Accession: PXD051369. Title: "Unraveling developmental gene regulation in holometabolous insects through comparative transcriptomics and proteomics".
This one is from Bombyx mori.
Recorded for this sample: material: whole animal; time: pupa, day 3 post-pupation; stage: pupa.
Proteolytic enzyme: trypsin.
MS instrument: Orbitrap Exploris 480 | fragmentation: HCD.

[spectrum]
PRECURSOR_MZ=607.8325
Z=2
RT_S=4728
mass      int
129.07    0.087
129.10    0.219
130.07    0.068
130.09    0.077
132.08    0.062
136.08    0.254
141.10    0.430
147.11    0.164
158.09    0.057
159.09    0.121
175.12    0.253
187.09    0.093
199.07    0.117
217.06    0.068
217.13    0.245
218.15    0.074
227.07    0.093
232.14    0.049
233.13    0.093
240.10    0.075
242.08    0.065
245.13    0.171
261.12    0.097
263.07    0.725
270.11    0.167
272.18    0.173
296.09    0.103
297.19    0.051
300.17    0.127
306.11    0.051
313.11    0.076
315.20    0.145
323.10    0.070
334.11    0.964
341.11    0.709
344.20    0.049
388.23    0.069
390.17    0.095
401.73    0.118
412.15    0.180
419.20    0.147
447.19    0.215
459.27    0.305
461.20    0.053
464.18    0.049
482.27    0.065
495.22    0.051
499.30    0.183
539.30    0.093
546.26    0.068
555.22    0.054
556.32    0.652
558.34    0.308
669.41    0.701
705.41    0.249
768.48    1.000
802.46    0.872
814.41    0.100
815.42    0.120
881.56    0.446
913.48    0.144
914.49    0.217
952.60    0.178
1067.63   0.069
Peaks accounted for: 175.12 y1 +R | 232.14 y2 +G | 499.30 y5 +PGL | 556.32 y6 +G | 669.41 y7 +I | 768.48 y8 +V | 881.56 y9 +I | 952.60 y10 +A | 1067.63 y11 +D | 263.07 b2 +M(ox)D | 334.11 b3 +A | 447.19 b4 +I | 546.26 b5 +V | 158.09 y1-NH3 | 482.27 y5-NH3 | 539.30 y6-NH3 | 199.07 b2-CH4SO | 270.11 b3-CH4SO | 306.11 a3 | 419.20 a4
Peptide call: M(ox)DAIVIGPGLGR
ID confidence: confident, 99%
Alternatives: -
Modified residues: oxidation on M1
Chemical formula: C52H91N15O16S
Monoisotopic mass: 1213.6489 Da
Error: +1.3 ppm
Intensity explained: 47%
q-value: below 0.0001
Source protein: ATP-dependent (S)-NAD(P)H-hydrate dehydratase (A0A8R1WHT8)
Taxon: Bombyx mori
Precursor neutral mass: 1213.650 Da